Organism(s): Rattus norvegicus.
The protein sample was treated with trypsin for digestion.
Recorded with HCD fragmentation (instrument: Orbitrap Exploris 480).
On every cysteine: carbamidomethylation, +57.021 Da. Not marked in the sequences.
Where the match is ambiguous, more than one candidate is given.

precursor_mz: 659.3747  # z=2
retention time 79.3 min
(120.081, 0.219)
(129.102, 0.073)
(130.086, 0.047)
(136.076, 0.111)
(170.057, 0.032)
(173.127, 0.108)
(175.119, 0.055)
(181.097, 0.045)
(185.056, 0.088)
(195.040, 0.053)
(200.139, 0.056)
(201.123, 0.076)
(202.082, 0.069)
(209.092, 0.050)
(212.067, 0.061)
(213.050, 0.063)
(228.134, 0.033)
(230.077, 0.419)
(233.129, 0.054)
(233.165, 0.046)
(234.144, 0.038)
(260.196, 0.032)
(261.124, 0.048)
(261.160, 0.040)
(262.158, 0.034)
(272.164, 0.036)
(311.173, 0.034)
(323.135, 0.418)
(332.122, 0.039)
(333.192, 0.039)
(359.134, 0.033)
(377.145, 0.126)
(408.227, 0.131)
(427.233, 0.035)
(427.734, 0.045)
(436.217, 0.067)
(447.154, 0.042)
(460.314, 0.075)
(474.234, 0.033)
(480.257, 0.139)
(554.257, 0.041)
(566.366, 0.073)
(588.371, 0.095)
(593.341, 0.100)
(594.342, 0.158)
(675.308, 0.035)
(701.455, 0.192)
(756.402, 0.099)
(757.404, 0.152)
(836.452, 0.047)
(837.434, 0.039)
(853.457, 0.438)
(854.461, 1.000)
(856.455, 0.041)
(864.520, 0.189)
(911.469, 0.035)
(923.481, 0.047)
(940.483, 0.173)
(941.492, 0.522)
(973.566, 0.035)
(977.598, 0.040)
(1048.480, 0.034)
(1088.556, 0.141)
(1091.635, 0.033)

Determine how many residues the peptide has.
Residues: 11.

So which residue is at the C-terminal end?
It is lysine (K).

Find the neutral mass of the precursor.
1316.735 Da [(m/z − 1.00728) × 2].

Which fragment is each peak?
{"y1-18": 129.102, "y1-17": 130.086, "imm(Y)": 136.076, "b2-18": 209.092, "y2": 260.196, "b3-18": 323.135, "b4-18": 436.217, "y4": 460.314, "y5": 588.371, "y6": 701.455, "y7": 864.520, "y8": 977.598, "y9": 1091.635}

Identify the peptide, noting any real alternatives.
EPNLYIQSILK
Confidence: 99%
Likely also present: DNFSPYLFASR (2+), giving y1 175.119, b2 230.077, b3 377.145, y4 480.257, y5 593.341, y6 756.402, y7 853.457, y8 940.483